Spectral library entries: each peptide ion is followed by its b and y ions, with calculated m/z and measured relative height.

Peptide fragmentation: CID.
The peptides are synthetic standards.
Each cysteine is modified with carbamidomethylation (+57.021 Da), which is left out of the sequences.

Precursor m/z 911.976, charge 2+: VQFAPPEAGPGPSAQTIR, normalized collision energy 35
(375.203; 5.0) = b3,(446.240; 6.0) = b4,(517.309; 2.0) = y4,(588.346; 2.0) = y5,(640.345; 2.0) = b6,(675.378; 1.0) = y6,(689.360; 100.0) = y14 2+,(724.878; 14.0) = y15 2+,(769.388; 6.0) = b7,(772.431; 5.0) = y7,
(798.412; 9.0) = y16 2+,(829.453; 4.0) = y8,(840.425; 15.0) = b8,(862.442; 5.0) = y17 2+,(897.446; 10.0) = b9,(926.505; 11.0) = y9,(983.527; 22.0) = y10,(1051.521; 2.0) = b11,(1054.564; 7.0) = y11,(1183.607; 1.0) = y12,
(1235.605; 1.0) = b13,(1280.659; 7.0) = y13,(1306.643; 2.0) = b14,(1377.712; 54.0) = y14,(1434.701; 2.0) = b15,(1448.749; 4.0) = y15,(1595.818; 2.0) = y16,(1648.833; 3.0) = b17

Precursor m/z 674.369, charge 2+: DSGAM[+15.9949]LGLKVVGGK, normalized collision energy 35
(261.156; 17.2) = y3,(331.125; 3.4) = b4,(360.224; 17.2) = y4,(459.293; 13.8) = y5,(478.160; 10.3) = b5,(509.310; 20.7) = y10 2+,(544.828; 6.9) = y11 2+,(573.339; 37.9) = y12 2+,(587.388; 17.2) = y6,(591.244; 6.9) = b6,
(616.855; 100.0) = y13 2+,(648.266; 3.4) = b7,(700.472; 10.3) = y7,(757.493; 55.2) = y8,(761.350; 10.3) = b8,(870.577; 31.0) = y9,(988.513; 10.3) = b10,(1017.612; 10.3) = y10,(1087.582; 17.2) = b11,(1088.650; 10.3) = y11,
(1201.625; 3.4) = b13

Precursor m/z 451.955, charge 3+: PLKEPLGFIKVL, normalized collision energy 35
(132.102; 2.0) = y1,(211.144; 12.0) = b2,(231.170; 7.0) = y2,(283.171; 7.0) = b5 2+,(310.213; 9.0) = y5 2+,(339.239; 8.0) = b3,(339.713; 100.0) = b6 2+,(359.265; 11.0) = y3,(368.224; 10.0) = b7 2+,(395.265; 1.0) = y7 2+,
(441.758; 10.0) = b8 2+,(443.792; 9.0) = y8 2+,(468.282; 13.0) = b4,(472.349; 23.0) = y4,(498.300; 10.0) = b9 2+,(508.313; 1.0) = y9 2+,(562.347; 30.0) = b10 2+,(565.334; 6.0) = b5,(572.360; 63.0) = y10 2+,(611.882; 50.0) = b11 2+,
(619.418; 16.0) = y5,(628.902; 45.0) = y11 2+,(676.439; 68.0) = y6,(678.419; 17.0) = b6,(735.440; 5.0) = b7,(789.523; 2.0) = y7,(882.508; 2.0) = b8,(886.576; 3.0) = y8,(995.592; 6.0) = b9,(1015.619; 1.0) = y9

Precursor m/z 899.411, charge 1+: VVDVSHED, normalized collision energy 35
(400.146; 21.0) = y3,(413.239; 1.0) = b4,(487.178; 22.0) = y4,(500.271; 4.0) = b5,(586.247; 22.0) = y5,(637.330; 28.0) = b6,(701.274; 26.0) = y6,(766.373; 100.0) = b7

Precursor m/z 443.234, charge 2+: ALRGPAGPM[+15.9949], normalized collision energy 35
(166.053; 8.0) = y1,(185.128; 6.0) = b2,(263.106; 77.0) = y2,(320.127; 85.0) = y3,(341.230; 34.0) = b3,(351.174; 3.0) = y7 2+,(360.711; 36.0) = b8 2+,(391.165; 3.0) = y4,(398.251; 7.0) = b4,(407.716; 5.0) = y8 2+,
(488.217; 6.0) = y5,(495.304; 4.0) = b5,(545.239; 31.0) = y6,(566.341; 100.0) = b6,(623.362; 97.0) = b7,(701.340; 30.0) = y7,(720.415; 2.0) = b8

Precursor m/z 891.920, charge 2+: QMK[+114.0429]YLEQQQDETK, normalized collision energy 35
(377.203; 14.0) = y3,(454.221; 1.0) = b6 2+,(492.230; 29.0) = y4,(502.244; 23.0) = b3,(503.228; 4.0) = y8 2+,(518.250; 2.0) = b7 2+,(620.289; 37.0) = y5,(646.309; 2.0) = b9 2+,(665.308; 7.0) = b4,(703.822; 3.0) = b10 2+,
(748.347; 47.0) = y6,(762.370; 96.0) = y11 2+,(768.343; 2.0) = b11 2+,(778.392; 14.0) = b5,(818.867; 8.0) = b12 2+,(827.891; 17.0) = y12 2+,(876.406; 67.0) = y7,(907.434; 5.0) = b6,(1005.448; 100.0) = y8,(1035.493; 7.0) = b7,
(1118.532; 71.0) = y9,(1163.551; 6.0) = b8,(1281.596; 84.0) = y10,(1291.610; 4.0) = b9,(1406.637; 7.0) = b10,(1523.734; 6.0) = y11,(1535.679; 6.0) = b11,(1636.727; 1.0) = b12